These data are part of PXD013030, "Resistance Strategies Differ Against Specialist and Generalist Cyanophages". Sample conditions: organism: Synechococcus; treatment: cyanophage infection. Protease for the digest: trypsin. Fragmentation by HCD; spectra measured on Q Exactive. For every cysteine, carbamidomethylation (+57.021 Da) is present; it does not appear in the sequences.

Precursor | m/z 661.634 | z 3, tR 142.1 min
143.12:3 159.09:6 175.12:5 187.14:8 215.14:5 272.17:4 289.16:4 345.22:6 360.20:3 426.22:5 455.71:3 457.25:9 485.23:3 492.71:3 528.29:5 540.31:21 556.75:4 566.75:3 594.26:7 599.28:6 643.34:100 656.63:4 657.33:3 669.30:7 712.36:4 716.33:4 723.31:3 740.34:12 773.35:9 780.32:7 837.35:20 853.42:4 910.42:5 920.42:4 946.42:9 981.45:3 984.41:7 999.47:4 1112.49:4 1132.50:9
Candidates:
* PSTQANLESAFGGESM[Oxidation]ANR (confident, 99%)
Molecular formula: C80H127N25O32S; Theoretical neutral mass: 1981.8800 Da; Explained intensity: 30%; Bond coverage: 11 of 18; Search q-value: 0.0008; Observed mass: 1981.880 Da; Stretches of unproven order: P1-A5, E8-A10, S15-M16
Fragment annotation:
- y1, 175.12
- y2, 289.16
- y3, 360.20
- b5, 485.23
- y9^2, 492.71
- y5, 594.26
- b6, 599.28
- b7, 712.36
- y7-CH4SO, 716.33
- y6, 723.31
- y8-CH4SO, 773.35
- y7, 780.32
- y8, 837.35
- b9-H2O, 910.42
- y9-CH4SO, 920.42
- b10-H2O, 981.45
- y9, 984.41
- b10, 999.47